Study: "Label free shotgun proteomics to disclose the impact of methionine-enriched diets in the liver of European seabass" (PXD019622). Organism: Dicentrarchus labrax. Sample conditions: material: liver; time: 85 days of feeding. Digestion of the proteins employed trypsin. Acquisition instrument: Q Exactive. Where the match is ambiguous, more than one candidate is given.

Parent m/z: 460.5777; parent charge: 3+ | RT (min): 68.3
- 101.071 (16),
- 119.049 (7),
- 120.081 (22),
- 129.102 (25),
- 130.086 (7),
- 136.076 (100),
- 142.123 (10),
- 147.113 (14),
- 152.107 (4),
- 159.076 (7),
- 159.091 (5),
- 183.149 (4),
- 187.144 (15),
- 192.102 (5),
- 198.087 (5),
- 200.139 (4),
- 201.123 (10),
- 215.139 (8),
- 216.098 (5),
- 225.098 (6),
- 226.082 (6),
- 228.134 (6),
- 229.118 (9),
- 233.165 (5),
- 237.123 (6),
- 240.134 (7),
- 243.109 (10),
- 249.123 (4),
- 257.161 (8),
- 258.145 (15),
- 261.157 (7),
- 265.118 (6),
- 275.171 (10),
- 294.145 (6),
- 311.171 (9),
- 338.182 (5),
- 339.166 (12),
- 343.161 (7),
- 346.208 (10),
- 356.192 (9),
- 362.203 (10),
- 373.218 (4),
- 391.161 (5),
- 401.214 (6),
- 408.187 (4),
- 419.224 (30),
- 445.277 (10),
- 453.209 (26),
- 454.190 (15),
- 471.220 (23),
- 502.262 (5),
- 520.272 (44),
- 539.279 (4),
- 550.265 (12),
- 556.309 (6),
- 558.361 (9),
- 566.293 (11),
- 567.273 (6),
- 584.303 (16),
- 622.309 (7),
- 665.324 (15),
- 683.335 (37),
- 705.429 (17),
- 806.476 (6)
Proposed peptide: QNIDILYTGSQK (firm, 99%)
Modifications: none; Chemical formula: C60H98N16O21; Share of listed intensity explained: 73%; Cleavages seen: 10 of 11; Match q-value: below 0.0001; Measured neutral mass: 1378.711 Da
Ions assigned:
- 101.071 (16) "a1",
- 119.049 (7) "none",
- 120.081 (22) "none",
- 129.102 (25) "y1-18",
- 130.086 (7) "y1-17",
- 136.076 (100) "imm. Y",
- 142.123 (10) "none",
- 147.113 (14) "y1",
- 152.107 (4) "none",
- 159.076 (7) "internal TG",
- 159.091 (5) "none",
- 183.149 (4) "none",
- 187.144 (15) "none",
- 192.102 (5) "none",
- 198.087 (5) "internal SQ-18",
- 200.139 (4) "internal NI-28",
- 201.123 (10) "internal ID-28",
- 215.139 (8) "none",
- 216.098 (5) "internal SQ",
- 225.098 (6) "b2-18",
- 226.082 (6) "b2-17",
- 228.134 (6) "internal NI",
- 229.118 (9) "internal ID",
- 233.165 (5) "none",
- 237.123 (6) "internal YT-28",
- 240.134 (7) "none",
- 243.109 (10) "b2",
- 249.123 (4) "none",
- 257.161 (8) "y2-18",
- 258.145 (15) "y2-17",
- 261.157 (7) "none",
- 265.118 (6) "internal YT",
- 275.171 (10) "y2",
- 294.145 (6) "none",
- 311.171 (9) "none",
- 338.182 (5) "b3-18",
- 339.166 (12) "b3-17",
- 343.161 (7) "internal NID",
- 346.208 (10) "none",
- 356.192 (9) "b3",
- 362.203 (10) "y3",
- 373.218 (4) "none",
- 391.161 (5) "none",
- 401.214 (6) "y4-18",
- 408.187 (4) "none",
- 419.224 (30) "y4",
- 445.277 (10) "none",
- 453.209 (26) "b4-18",
- 454.190 (15) "b4-17",
- 471.220 (23) "b4",
- 502.262 (5) "y5-18",
- 520.272 (44) "y5",
- 539.279 (4) "none",
- 550.265 (12) "none",
- 556.309 (6) "a5",
- 558.361 (9) "none",
- 566.293 (11) "b5-18",
- 567.273 (6) "b5-17",
- 584.303 (16) "b5",
- 622.309 (7) "none",
- 665.324 (15) "y6-18",
- 683.335 (37) "y6",
- 705.429 (17) "none",
- 806.476 (6) "none"